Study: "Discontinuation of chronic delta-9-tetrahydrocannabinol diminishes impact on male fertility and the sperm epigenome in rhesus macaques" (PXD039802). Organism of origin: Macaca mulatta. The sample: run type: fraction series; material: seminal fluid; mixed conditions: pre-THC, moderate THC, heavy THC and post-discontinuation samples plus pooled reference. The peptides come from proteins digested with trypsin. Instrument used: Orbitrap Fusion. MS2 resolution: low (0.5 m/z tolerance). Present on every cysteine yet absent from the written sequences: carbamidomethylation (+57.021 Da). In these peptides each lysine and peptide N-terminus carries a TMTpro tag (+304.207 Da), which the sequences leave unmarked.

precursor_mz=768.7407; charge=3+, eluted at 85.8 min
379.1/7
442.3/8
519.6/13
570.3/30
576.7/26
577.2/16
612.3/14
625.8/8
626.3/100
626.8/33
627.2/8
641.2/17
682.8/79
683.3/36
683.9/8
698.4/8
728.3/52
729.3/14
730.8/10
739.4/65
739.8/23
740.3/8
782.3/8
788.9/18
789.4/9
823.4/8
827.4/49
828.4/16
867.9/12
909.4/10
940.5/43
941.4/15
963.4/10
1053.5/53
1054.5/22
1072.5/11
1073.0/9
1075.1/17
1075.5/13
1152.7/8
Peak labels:
y3	379.1
b1	442.3
b6^2	519.6
b2	570.3
b7^2 or y10^2	576.7
b8^2	626.3
y5	641.2
b9^2	682.8
y6	728.3
y6 isotope	729.3
b10-17^2 or b10-18^2	730.8
b10^2	739.4
b4	782.3
b11^2	788.9
b12-18^2	823.4
y7	827.4
y7 isotope	828.4
y15^2	867.9
y8	940.5
y8 isotope	941.4
b14^2	963.4
y9	1053.5
y9 isotope	1054.5
y10	1152.7
Best match: HQPDQQNVLLVSFDGFR (prob. 0.99)
Mods: only the fixed ones
Calculated monoisotopic mass: 2303.1983 Da
Explained intensity: 75%
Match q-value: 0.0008
From protein: Ectonucleotide pyrophosphatase/phosphodiesterase family member 5 (ENPP5, G7MPH5)
Residues: 23-39
Species: Macaca mulatta
Observed mass: 2303.200 Da
Peptide ends: one end was not made by the enzyme